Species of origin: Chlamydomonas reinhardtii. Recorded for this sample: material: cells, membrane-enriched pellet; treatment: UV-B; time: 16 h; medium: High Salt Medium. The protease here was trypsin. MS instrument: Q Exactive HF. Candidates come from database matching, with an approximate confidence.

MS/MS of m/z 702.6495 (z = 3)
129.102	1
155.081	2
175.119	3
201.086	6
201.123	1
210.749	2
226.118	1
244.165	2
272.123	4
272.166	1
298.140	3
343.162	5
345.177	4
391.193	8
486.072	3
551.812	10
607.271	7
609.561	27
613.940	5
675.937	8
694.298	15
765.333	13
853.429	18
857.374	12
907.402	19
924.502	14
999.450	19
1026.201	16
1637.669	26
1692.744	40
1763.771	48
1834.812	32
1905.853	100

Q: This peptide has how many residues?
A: The peptide has 21 residues.

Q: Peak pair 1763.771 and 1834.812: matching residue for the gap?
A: Delta = 71.041; match: alanine (A) (residue mass 71.037).

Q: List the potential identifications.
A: AEAAANAERAEDAAASTDSER
Confidence in the match: confident, 99%
Lower-ranked matches: nothing close

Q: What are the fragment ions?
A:
m/z 175.119: y1
m/z 391.193: y3
m/z 607.271: y5
m/z 694.298: y6
m/z 765.333: y7
m/z 907.402: y9
m/z 1692.744: y16
m/z 1763.771: y17
m/z 1834.812: y18
m/z 1905.853: y19
m/z 201.086: b2
m/z 272.123: b3
m/z 343.162: b4

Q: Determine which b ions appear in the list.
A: b2, b3 and b4.

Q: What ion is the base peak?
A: m/z 1905.853 is due to y19, that is, the last 19 residues (AAANAERAEDAAASTDSER), charge 1+.

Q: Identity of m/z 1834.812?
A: The identity of the m/z 1834.812 peak is y18: the last 18 residues (AANAERAEDAAASTDSER), charge 1+.

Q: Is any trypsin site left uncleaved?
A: The chain stayed uncut after R9, which makes 1.